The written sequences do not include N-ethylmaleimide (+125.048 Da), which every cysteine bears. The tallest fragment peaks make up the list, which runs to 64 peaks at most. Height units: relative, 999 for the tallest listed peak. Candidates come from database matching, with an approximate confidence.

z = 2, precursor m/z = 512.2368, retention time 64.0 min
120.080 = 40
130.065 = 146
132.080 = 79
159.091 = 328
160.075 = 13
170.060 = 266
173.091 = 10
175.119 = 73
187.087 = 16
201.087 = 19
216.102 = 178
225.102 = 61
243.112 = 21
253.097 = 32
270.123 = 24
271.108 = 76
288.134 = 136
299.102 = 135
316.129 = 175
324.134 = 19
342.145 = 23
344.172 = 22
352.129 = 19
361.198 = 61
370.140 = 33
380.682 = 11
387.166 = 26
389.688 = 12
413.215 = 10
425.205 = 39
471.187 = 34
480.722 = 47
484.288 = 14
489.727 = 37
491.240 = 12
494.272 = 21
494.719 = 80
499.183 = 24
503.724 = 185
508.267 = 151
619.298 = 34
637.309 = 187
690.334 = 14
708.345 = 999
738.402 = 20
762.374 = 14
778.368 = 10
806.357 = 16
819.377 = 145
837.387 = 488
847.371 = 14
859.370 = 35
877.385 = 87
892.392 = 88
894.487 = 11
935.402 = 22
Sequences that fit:
1) WEAEFWR [confident]
Mods: none; Precursor mass error: -1.9 ppm; Share of listed intensity explained: 63%; Bond coverage: 6 of 6; Neutral mass: 1022.459 Da
Peak assignments:
708.345,y(5)
837.387,y(6)
159.091,Imm-W
637.309,y(4)
503.724,prec-NH3²⁺
316.129,b(2)
508.267,y(3)
819.377,y(6)-H2O
288.134,a(2)
175.119,y(1)
361.198,y(2)
120.080,Imm-F
619.298,y(4)-H2O
387.166,b(3)
344.172,y(2)-NH3
201.087,EA internal
690.334,y(5)-H2O
491.240,y(3)-NH3
173.091,EA-CO internal

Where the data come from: Species listed for the study: Yarrowia lipolytica and Rhodotorula toruloides. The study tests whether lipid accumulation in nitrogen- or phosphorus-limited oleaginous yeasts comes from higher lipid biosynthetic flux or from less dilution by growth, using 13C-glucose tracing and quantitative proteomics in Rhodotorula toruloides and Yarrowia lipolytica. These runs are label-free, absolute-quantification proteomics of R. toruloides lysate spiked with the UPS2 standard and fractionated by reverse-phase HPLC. Sample conditions: strain: IFO0880; material: cells; method: label-free data-dependent acquisition, Orbitrap Fusion Lumos. The protease used was trypsin. The data were collected using HCD fragmentation.